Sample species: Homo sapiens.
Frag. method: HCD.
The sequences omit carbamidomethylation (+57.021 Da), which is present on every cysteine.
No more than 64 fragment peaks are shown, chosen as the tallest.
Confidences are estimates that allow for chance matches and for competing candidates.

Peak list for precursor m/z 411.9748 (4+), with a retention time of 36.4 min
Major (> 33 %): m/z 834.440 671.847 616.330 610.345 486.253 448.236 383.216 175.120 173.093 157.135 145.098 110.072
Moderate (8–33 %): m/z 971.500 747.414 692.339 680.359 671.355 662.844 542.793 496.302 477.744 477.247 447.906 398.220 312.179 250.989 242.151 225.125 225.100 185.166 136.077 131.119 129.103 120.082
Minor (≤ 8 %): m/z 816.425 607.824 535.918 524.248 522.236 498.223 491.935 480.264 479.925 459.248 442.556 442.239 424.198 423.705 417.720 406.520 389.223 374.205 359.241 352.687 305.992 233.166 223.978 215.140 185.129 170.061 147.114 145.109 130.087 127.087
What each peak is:
* 145.098 = a2
* 616.330 = y10++
* 671.847 = y11-NH3++
* 383.216 = y3
* 175.120 = y1
* 834.440 = y7
* 486.253 = y8++
* 110.072 = immonium H
* 610.345 = y5
* 157.135 = internal AI-CO
* 173.093 = b2
* 680.359 = y11++
* 312.179 = y2
* 242.151 = internal IQ
* 542.793 = y9++
* 671.355 = y11-H2O++
* 477.744 = y8-NH3++
* 971.500 = y8
* 477.247 = y8-H2O++
* 120.082 = immonium F
* 225.100 = internal HS
* 496.302 = y4
* 398.220 = internal FLH
* 374.205 = y6++
* 417.720 = y7++
* 816.425 = y7-H2O
* 389.223 = internal IQF
* 185.129 = internal AI
Candidates, best first:
- TAIQFLHSHNIAHR, probability 0.99
Calculated monoisotopic mass: 1643.8645 Da
Error: +3.4 ppm
Share of listed intensity explained: 72%
Backbone bonds with an ion: 12 of 13
Order not fixed by the main ion series: T1-A2